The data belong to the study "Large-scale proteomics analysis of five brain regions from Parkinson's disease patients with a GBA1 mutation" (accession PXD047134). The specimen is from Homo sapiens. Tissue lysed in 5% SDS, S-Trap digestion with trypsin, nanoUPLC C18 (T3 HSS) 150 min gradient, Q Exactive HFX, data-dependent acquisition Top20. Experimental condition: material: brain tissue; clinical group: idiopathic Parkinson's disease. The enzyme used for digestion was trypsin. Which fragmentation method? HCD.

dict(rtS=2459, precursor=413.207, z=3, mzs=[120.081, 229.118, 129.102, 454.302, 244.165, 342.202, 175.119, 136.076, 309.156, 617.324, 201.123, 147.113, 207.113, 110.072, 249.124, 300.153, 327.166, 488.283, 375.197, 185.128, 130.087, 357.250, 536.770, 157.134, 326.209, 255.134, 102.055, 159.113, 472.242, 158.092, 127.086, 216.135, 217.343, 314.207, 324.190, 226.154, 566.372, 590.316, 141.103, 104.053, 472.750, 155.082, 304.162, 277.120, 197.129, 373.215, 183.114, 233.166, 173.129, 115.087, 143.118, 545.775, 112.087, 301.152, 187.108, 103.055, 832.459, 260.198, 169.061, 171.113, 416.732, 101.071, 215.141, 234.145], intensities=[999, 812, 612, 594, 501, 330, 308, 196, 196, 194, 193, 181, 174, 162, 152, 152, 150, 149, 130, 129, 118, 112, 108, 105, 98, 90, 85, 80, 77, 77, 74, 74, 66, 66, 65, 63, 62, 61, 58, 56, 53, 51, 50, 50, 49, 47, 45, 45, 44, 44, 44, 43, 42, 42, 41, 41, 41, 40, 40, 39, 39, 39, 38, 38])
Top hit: FEESKELAER (prob. 99%)
Modifications: none; Theoretical neutral mass: 1236.5986 Da; Share of listed intensity explained: 29%; Backbone bonds with an ion: 9 of 9; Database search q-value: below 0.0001; Observed mass: 1236.599 Da; Order not fixed by the main ion series: none
Peak labels: 102.055 (Imm-E), 112.087 (Imm-R-NH3), 120.081 (Imm-F), 158.092 (y1-NH3), 175.119 (y1), 249.124 (a2), 277.120 (b2), 304.162 (y2), 373.215 (y6++), 375.197 (y3), 416.732 (y7++), 472.242 (y8-H2O++), 488.283 (y4), 536.770 (y9-H2O++), 545.775 (y9++), 617.324 (y5), 832.459 (y7)